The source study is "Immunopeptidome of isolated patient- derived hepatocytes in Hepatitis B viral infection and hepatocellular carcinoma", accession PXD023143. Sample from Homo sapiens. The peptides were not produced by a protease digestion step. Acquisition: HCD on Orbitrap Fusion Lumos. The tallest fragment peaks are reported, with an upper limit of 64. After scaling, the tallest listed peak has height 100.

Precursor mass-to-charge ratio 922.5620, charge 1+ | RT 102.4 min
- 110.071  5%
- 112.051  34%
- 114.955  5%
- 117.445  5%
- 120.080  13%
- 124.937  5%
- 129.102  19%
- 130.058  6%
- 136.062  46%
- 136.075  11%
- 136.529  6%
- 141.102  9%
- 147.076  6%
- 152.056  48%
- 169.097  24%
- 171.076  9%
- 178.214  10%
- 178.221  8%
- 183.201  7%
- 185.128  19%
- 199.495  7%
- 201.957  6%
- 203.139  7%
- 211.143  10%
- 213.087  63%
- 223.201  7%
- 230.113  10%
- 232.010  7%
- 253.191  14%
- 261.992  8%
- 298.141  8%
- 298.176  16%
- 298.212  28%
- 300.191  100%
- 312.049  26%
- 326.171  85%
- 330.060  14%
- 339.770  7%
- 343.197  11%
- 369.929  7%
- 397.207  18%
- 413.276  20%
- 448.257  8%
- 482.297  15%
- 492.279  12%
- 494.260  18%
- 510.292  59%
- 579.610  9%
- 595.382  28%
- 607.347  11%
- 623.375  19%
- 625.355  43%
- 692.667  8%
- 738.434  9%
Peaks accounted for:
- 300.191: y3
- 326.171: LPD internal
- 510.292: b5
- 625.355: y6
- 595.382: a6
- 298.212: b3
- 413.276: y4
- 185.128: b2
- 623.375: b6
- 397.207: DLPA internal
- 494.260: PDLPA internal
- 482.297: a5
- 492.279: b5-18
- 607.347: y6-18
- 738.434: y7
- 203.139: y2
Candidate sequences:
1. ALLPDLPAL	99%
Elemental formula: C44H75N9O12; Theoretical neutral mass: 921.5535 Da; Bond coverage: 5 of 8; Order not fixed by the main ion series: A1-L2, P4-D5, A8-L9